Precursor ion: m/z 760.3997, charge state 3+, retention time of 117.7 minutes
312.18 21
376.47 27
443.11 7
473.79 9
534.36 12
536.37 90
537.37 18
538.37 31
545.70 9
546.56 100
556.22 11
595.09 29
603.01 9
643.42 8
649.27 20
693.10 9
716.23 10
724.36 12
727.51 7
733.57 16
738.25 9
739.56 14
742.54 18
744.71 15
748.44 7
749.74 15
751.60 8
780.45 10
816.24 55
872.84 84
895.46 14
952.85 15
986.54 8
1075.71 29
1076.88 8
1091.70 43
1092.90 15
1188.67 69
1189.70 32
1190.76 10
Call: [+229.1629]-YK[+42.0106]YGYEIPVDMLC[+57.0215]K[+229.1629]
Probability: 0.99
Not ruled out: n/a
Modified residues: a TMT 6/10/11-plex tag on the N-terminus, acetylation on K2, carbamidomethylation on C13 and a TMT 6/10/11-plex tag on K14
Calculated monoisotopic mass: 2278.1783 Da
Mass error: -0.5 ppm
Source protein: Proteasome subunit alpha type-6 (PSMA6, P60900)
Taxon: Homo sapiens
Neutral mass: 2278.177 Da
Stretches of unproven order: Y1-Y5
Ion assignments:
312.18 21 unknown
376.47 27 y1
443.11 7 unknown
473.79 9 b5^2
534.36 12 unknown
536.37 90 y2
537.37 18 y2 iso1
538.37 31 b6^2
545.70 9 unknown
546.56 100 y7^2
556.22 11 unknown
595.09 29 b7^2
603.01 9 y8^2
643.42 8 b8^2
649.27 20 y3
693.10 9 b9^2
716.23 10 unknown
724.36 12 unknown
727.51 7 unknown
733.57 16 unknown
738.25 9 unknown
739.56 14 unknown
742.54 18 unknown
744.71 15 unknown
748.44 7 unknown
749.74 15 unknown
751.60 8 unknown
780.45 10 y4
816.24 55 b11^2
872.84 84 b12^2
895.46 14 y5
952.85 15 b13^2
986.54 8 unknown
1075.71 29 b6
1076.88 8 b6 iso1
1091.70 43 y7
1092.90 15 y7 iso1
1188.67 69 b7
1189.70 32 b7 iso1
1190.76 10 unknown

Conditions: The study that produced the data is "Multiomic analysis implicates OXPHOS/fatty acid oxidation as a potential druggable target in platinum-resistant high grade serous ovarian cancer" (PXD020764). Origin (species): Homo sapiens. Experimental condition: material: cells; health: high grade serous ovarian cancer; extract: acetyl-lysine peptide enrichment (acetylome); multiplexed conditions: cell line pairs (platinum-sensitive and resistant), carboplatin 8 h, 24 h or vehicle, plus bridge channel. Digestion was done with trypsin. MS/MS on Orbitrap Fusion, fragmentation by CID. MS2 resolution: low (0.5 m/z tolerance).